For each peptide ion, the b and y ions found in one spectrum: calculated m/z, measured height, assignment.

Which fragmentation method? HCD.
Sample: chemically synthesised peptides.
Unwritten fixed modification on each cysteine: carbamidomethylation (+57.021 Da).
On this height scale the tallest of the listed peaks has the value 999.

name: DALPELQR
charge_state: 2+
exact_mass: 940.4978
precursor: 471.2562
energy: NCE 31
productMz: [175.119,187.071,300.155,303.178,321.682,378.224,397.208,413.743,416.262,526.251,545.304,642.357,755.441,767.393]
rel_int: [127,330,55,29,374,42,10,3,160,9,83,999,32,1]
annotation: ["y1","b2","b3","y2","y5^2","y6^2","b4","y7^2","y3","b5","y4","y5","y6","b7"]

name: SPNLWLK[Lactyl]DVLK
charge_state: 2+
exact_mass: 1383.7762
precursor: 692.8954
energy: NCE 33
productMz: [147.113,185.092,260.197,299.135,359.265,412.219,474.292,598.298,649.379,674.408,711.382,787.492,973.572,1026.526,1086.656,1125.594,1200.699]
rel_int: [258,424,188,427,143,325,259,92,125,503,45,817,999,23,333,35,238]
annotation: ["y1","b2","y2","b3","y3","b4","y4","b5","y10^2","y5","b6","y6","y7","b8","y8","b9","y9"]

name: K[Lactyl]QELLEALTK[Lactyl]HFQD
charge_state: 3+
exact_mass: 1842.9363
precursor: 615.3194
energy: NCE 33
productMz: [134.045,262.103,286.158,329.182,342.700,407.221,409.172,424.201,458.225,480.743,546.231,571.309,684.393,718.393,746.347,813.435,847.394,884.472,960.479,997.556,1031.516,1160.558]
rel_int: [224,68,16,640,82,57,56,44,757,60,587,999,477,20,283,485,631,293,288,21,184,39]
annotation: ["y1","y2","b4^2","b2","b5^2","b6^2","y3","y6^2","b3","y7^2","y4","b4","b5","b11^2","y5","b6","y6","b7","y7","b8","y8","y9"]

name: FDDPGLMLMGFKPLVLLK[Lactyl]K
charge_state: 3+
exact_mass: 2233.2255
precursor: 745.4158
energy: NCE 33
productMz: [147.113,263.103,347.229,378.130,441.805,460.313,505.852,573.397,607.897,645.288,672.465,673.417,729.959,785.549,795.480,852.022,880.532,882.602,929.059,986.572,1010.697,1044.086,1044.567,1157.766,1214.787,1345.828,1458.912,1589.952]
rel_int: [272,788,918,627,108,329,61,338,97,92,173,218,256,104,370,80,237,999,713,113,323,103,65,85,515,520,310,141]
annotation: ["y1","b2","y2","b3","y7^2","y3","y8^2","y4","y10^2","b6","y5","y11^2","y12^2","y6","y13^2","y14^2","y15^2","y7","y16^2","y17^2","y8","y18^2","b18^2","y9","y10","y11","y12","y13"]

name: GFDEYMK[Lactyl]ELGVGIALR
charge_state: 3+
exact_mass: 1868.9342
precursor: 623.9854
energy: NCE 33
productMz: [175.119,205.097,288.203,314.711,320.124,359.240,449.167,472.324,529.346,564.343,612.230,628.414,685.436,743.271,798.520,927.562,943.387,1072.429,1127.678,1242.535,1258.719]
rel_int: [340,103,62,11,97,188,37,126,999,13,54,196,881,32,250,187,41,60,71,28,26]
annotation: ["y1","b2","y2","y6^2","b3","y3","b4","y4","y5","y10^2","b5","y6","y7","b6","y8","y9","b7","b8","y10","b10","y11"]

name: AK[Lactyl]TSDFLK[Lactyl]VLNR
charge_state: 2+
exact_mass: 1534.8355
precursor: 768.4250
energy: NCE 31
productMz: [175.119,272.160,289.162,373.208,402.246,481.295,501.314,582.325,632.848,701.430,722.336,732.906,814.515,835.420,961.583,1035.536,1076.610,1163.642,1247.688,1264.690,1361.731]
rel_int: [295,730,257,304,439,43,390,4,26,437,36,70,278,56,344,9,213,623,37,999,12]
annotation: ["y1","b2","y2","b3","y3","y7^2","y4","y9^2","y10^2","y5","b6","y11^2","y6","b7","y7","b8","y8","y9","b10","y10","b11"]

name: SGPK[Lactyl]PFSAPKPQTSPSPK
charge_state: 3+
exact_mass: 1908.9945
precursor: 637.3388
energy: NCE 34
productMz: [145.061,147.113,242.114,244.166,331.198,421.224,428.250,442.230,515.282,533.798,569.317,612.833,616.330,686.367,734.893,834.951,841.441,969.536,1066.589,1137.626,1224.658,1468.779]
rel_int: [57,111,84,311,23,101,97,113,57,100,35,95,33,110,999,86,424,70,403,39,127,46]
annotation: ["b2","y1","b3","y2","y3","y8^2","y4","b4","y5","y10^2","y11^2","y12^2","y6","y13^2","y14^2","y15^2","y8","y9","y10","y11","y12","y14"]

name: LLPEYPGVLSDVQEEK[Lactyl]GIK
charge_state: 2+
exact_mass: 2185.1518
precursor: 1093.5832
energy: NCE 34
productMz: [147.113,227.175,317.218,453.271,517.334,616.334,646.377,775.420,785.920,867.451,903.478,1002.547,1117.573,1204.606,1317.690,1416.758,1473.780,1570.832,1733.896]
rel_int: [116,109,189,42,250,31,184,216,187,106,218,323,205,592,546,92,193,999,106]
annotation: ["y1","b2","y3","b4","y4","b5","y5","y6","y14^2","y15^2","y7","y8","y9","y10","y11","y12","y13","y14","y15"]

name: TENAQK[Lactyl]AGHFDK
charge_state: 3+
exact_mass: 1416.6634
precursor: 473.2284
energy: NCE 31
productMz: [147.113,231.098,262.140,273.637,302.148,337.666,345.140,408.198,409.208,416.178,436.709,437.725,501.754,537.272,544.236,546.267,578.773,594.294,603.289,658.815,674.326,744.352,874.442,1002.500,1073.537]
rel_int: [439,999,332,66,25,90,87,8,309,87,15,173,136,269,75,155,5,340,521,67,689,12,626,145,17]
annotation: ["y1","b2","y2","y4^2","y5^2","y6^2","b3","b7^2","y3","b4","b8^2","y7^2","y8^2","y9^2","b5","y4","b10^2","y10^2","y5","y11^2","y6","b6","y7","y8","y9"]

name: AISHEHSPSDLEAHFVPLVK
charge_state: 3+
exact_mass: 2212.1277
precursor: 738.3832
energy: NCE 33
productMz: [147.113,185.128,246.181,272.160,359.265,381.680,409.219,420.261,455.779,456.318,473.723,531.236,538.262,555.386,576.842,587.778,652.299,675.321,687.818,702.455,726.398,756.347,762.353,769.914,829.882,838.444,839.514,879.416,902.965,910.551,927.942,971.495,984.484,1015.010,1039.594,1061.465,1174.549,1303.591,1374.628,1451.789,1538.821]
rel_int: [830,159,545,57,52,60,187,318,214,999,50,566,355,217,175,124,220,247,219,294,130,821,351,171,744,116,258,916,59,175,87,88,243,57,75,329,106,252,521,132,38]
annotation: ["y1","b2","y2","b3","y3","b7^2","b4","y7^2","y8^2","y4","b9^2","b10^2","b5","y5","y10^2","b11^2","b12^2","b6","b13^2","y6","y13^2","b14^2","b7","y14^2","b15^2","y15^2","y7","b16^2","y16^2","y8","b17^2","y17^2","b18^2","y18^2","y9","b10","b11","b12","b13","y13","y14"]

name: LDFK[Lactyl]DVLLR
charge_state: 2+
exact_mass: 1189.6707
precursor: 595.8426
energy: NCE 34
productMz: [175.119,229.118,288.203,376.187,401.287,408.253,481.787,500.355,576.303,615.382,691.330,815.499,962.567,1077.594]
rel_int: [491,362,210,39,276,71,145,400,37,999,29,682,564,500]
annotation: ["y1","b2","y2","b3","y3","y6^2","y7^2","y4","b4","y5","b5","y6","y7","y8"]

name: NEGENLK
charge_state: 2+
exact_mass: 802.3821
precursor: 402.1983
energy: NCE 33
productMz: [147.113,244.093,260.197,301.114,374.240,503.282,560.304]
rel_int: [923,235,521,936,141,164,999]
annotation: ["y1","b2","y2","b3","y3","y4","y5"]